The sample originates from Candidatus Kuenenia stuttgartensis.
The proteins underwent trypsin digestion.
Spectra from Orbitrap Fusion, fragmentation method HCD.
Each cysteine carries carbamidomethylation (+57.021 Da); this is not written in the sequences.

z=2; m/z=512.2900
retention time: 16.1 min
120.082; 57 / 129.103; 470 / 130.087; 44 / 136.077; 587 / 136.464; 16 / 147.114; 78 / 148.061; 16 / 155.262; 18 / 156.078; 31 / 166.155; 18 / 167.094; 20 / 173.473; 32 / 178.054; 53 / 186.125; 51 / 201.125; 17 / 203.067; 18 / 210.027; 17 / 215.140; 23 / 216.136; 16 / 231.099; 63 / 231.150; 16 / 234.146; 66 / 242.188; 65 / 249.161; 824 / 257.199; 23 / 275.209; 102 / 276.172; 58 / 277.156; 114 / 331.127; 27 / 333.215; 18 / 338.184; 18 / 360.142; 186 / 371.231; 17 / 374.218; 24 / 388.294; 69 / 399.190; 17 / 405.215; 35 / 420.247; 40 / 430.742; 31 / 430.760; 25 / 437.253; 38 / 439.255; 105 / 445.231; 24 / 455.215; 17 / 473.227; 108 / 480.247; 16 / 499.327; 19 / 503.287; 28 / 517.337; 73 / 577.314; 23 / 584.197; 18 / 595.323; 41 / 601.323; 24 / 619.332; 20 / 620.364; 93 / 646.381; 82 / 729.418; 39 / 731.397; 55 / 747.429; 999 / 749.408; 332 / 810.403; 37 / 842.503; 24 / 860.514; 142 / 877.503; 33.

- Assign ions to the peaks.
  147.11 [y1 +K], 275.21 [y2 +K], 388.29 [y3 +L], 517.34 [y4 +E], 646.38 [y5 +E], 747.43 [y6 +T], 374.22 [y6^2], 860.51 [y7 +I], 430.76 [y7^2], 277.16 [b2 +YI], 129.10 [y1-18], 130.09 [y1-17], 257.20 [y2-18], 499.33 [y4-18], 729.42 [y6-18], 842.50 [y7-18], 249.16 [a2], 503.29 [parent-18^2], 215.14 [internal IT], 231.10 [internal TE], 242.19 [internal LK], 360.14 [internal TEE], 371.23 [internal ELK], 473.23 [internal ITEE], 136.08 [imm(Y)]

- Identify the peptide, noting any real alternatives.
  YITEELKK
Confidence: confident

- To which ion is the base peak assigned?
  Ion: y6. m/z: 747.429. Corresponds to the last 6 residues (TEELKK), charge 1+.

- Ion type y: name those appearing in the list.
  y1, y2, y3, y4, y5, y6 and y7.

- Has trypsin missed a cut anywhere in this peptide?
  1 missed, following K7.